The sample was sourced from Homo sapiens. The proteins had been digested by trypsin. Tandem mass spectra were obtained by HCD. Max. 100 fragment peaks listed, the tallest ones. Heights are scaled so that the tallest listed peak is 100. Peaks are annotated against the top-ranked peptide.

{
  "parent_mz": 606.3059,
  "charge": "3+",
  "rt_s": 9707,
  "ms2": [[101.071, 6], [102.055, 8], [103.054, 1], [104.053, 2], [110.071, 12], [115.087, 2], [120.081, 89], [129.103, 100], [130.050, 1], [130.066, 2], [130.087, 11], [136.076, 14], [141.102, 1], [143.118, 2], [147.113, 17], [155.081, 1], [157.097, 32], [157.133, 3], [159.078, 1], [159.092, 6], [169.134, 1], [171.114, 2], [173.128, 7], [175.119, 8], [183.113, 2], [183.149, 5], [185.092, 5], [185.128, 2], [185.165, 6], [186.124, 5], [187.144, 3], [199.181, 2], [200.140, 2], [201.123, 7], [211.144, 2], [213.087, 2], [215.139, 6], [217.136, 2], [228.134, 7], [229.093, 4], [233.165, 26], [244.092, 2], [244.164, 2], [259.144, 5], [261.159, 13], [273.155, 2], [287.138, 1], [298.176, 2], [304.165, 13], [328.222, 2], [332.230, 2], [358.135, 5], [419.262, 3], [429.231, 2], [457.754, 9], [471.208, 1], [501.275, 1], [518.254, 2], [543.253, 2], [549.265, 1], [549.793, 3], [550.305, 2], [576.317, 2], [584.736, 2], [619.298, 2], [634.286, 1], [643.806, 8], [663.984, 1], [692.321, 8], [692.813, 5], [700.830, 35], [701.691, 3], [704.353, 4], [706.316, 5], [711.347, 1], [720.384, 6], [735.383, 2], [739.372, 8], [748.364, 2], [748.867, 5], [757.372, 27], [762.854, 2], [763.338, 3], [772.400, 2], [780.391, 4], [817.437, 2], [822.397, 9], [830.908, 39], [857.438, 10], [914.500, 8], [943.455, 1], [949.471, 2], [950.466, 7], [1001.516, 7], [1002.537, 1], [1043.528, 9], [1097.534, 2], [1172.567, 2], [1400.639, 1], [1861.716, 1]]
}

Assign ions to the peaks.
- E immonium, 102.055
- H immonium, 110.071
- F immonium, 120.081
- a1, 129.103
- y1-NH3, 130.087
- y1, 147.113
- b1, 157.097
- W immonium, 159.092
- internal GK, 186.124
- internal IN-CO, 200.140
- internal IN, 228.134
- internal NN, 229.093
- internal FI-CO, 233.165
- internal NE, 244.092
- internal FI, 261.159
- internal SGK, 273.155
- b2, 304.165
- y3, 332.230
- internal NNE, 358.135
- y4, 419.262
- y8^2+, 429.231
- b8^2+, 549.265
- y11^2+, 643.806
- y12-NH3^2+, 692.321
- y12^2+, 700.830
- y7, 720.384
- y13-H2O^2+, 748.364
- y13-NH3^2+, 748.867
- y13^2+, 757.372
- b13-H2O^2+, 762.854
- b13-NH3^2+, 763.338
- y14-NH3^2+, 822.397
- y14^2+, 830.908
- y8, 857.438
- y9, 1043.528
- b8, 1097.534
- y10, 1172.567
- y12, 1400.639

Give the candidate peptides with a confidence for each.
(+43.01)-IFINNEWHDSVSGKK, probability 99%